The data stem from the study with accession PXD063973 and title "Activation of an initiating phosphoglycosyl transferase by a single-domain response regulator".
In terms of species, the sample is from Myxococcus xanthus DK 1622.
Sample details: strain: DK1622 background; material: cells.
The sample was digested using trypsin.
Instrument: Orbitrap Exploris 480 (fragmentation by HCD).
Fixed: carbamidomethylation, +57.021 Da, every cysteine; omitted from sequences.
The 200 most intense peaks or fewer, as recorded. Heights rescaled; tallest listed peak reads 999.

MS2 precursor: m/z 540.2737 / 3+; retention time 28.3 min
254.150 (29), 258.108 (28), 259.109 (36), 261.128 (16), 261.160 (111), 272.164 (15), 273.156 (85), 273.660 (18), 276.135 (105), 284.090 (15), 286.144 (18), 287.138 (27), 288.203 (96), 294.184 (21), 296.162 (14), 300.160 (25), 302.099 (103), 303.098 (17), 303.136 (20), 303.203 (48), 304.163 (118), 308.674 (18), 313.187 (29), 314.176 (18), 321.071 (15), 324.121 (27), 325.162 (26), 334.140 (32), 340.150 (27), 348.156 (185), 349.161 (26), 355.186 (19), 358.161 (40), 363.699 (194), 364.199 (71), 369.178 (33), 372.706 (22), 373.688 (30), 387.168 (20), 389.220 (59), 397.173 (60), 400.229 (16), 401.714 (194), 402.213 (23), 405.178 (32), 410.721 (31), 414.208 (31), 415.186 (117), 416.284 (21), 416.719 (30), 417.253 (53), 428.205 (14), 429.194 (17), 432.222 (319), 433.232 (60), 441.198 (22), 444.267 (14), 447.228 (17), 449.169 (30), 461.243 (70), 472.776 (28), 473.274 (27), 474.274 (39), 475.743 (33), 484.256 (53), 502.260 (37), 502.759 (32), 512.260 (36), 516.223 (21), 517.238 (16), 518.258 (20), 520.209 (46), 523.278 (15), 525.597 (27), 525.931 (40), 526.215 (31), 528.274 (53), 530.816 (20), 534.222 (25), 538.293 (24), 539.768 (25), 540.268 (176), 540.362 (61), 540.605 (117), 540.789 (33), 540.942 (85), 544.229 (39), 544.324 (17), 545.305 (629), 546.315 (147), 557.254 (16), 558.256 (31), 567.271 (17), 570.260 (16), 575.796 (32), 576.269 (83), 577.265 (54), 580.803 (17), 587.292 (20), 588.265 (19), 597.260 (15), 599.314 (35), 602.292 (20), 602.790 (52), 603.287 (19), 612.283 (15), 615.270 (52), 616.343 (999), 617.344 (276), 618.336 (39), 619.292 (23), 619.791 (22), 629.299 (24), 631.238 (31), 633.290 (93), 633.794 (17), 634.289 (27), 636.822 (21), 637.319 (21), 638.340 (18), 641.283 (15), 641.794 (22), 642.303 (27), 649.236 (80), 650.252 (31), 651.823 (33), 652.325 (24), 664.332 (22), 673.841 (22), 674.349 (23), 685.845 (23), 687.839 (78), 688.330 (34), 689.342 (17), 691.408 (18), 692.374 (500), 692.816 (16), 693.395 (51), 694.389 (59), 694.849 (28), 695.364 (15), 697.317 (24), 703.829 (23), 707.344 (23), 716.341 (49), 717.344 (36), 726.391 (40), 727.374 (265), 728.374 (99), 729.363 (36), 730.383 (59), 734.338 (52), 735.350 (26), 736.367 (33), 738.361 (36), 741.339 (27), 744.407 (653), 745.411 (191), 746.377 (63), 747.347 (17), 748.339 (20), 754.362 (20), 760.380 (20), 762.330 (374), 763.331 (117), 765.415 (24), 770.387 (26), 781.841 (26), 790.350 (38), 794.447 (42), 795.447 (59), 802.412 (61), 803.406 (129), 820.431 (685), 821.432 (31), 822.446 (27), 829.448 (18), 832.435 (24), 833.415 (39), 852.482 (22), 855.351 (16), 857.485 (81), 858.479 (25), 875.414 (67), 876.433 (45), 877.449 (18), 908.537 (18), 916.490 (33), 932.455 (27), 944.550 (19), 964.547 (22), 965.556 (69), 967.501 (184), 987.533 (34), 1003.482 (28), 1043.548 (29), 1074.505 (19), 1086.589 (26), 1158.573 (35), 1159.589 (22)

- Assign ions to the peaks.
  int QE = 258.108; y4++ = 273.156; y4++ isotope = 273.660; int DGE-H2O = 284.090; y2-NH3 = 287.138; y5-NH3++ = 300.160; int DGE = 302.099; y2 = 304.163; y5++ = 308.674; int IQA = 313.187; int ELD-H2O = 340.150; b3 = 348.156; b3 isotope = 349.161; int ELD = 358.161; y6-H2O++ = 363.699; y6-H2O++ isotope = 364.199; y6++ = 372.706; y3-H2O = 414.208; int ELDG = 415.186; y3 = 432.222; b4 = 461.243; y4-NH3 = 528.274; y4 = 545.305; b5-H2O = 558.256; b5 = 576.269; y5-NH3 = 599.314; b6-H2O = 615.270; y5 = 616.343; y5 isotope = 617.344; b6 = 633.290; b6 isotope = 634.289; y6-H2O = 726.391; y6-NH3 = 727.374; y6-NH3 isotope = 728.374; a7 = 734.338; y13++ = 736.367; y6 = 744.407; y6 isotope = 745.411; b7 = 762.330; b7 isotope = 763.331; y7 = 857.485; b8 = 875.414; b9 = 1003.482; y9 = 1043.548; b10 = 1074.505; y10 = 1158.573

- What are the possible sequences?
  FAELDGEIQALQER
Match confidence: 99%
Further peaks fit a co-eluting peptide: LFQFQELR/2 at m/z 540.80, with b2 = 261.160; y2 = 288.203; b3 = 389.220; y5 = 692.374; y6 = 820.431; y7 = 967.501